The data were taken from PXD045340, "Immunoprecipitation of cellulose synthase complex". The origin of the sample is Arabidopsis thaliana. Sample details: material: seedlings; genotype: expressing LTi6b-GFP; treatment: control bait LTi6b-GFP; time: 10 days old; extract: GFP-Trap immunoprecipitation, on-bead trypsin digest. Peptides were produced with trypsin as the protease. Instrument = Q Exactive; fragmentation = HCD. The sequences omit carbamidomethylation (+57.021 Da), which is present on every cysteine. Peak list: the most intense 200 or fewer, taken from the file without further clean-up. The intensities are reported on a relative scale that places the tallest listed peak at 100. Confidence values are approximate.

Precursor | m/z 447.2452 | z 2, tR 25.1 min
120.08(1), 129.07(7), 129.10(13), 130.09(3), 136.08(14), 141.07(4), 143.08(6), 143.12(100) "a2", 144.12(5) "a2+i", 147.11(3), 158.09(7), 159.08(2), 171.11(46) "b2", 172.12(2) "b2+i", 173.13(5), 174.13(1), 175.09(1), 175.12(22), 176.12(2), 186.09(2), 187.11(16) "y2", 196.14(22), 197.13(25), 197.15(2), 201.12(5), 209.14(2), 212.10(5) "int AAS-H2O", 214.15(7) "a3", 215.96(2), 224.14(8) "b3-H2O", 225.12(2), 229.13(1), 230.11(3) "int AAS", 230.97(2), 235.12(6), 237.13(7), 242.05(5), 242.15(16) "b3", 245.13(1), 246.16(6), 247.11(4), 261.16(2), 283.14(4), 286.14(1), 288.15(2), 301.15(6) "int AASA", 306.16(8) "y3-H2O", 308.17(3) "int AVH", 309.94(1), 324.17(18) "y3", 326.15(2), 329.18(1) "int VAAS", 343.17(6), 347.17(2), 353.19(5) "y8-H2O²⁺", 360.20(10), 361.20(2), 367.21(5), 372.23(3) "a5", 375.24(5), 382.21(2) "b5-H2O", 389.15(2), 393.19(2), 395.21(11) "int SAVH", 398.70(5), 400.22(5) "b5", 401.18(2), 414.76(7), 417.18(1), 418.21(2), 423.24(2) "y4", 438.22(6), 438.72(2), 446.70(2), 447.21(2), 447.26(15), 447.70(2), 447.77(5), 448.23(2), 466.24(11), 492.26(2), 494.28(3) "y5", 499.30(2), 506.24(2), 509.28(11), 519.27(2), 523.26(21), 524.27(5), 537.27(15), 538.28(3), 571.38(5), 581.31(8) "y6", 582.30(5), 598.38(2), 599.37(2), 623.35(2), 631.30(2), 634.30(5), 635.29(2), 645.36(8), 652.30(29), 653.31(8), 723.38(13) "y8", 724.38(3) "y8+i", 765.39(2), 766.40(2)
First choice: AVAASAVHPA
Confidence: 0.99
Modifications: none; Elemental formula: C39H64N12O12; Share of listed intensity explained: 41%; Backbone bonds with an ion: 7 of 9; Neutral mass: 892.476 Da; Termini: one end was not made by the enzyme; Order taken from the database: A1-V2, P9-A10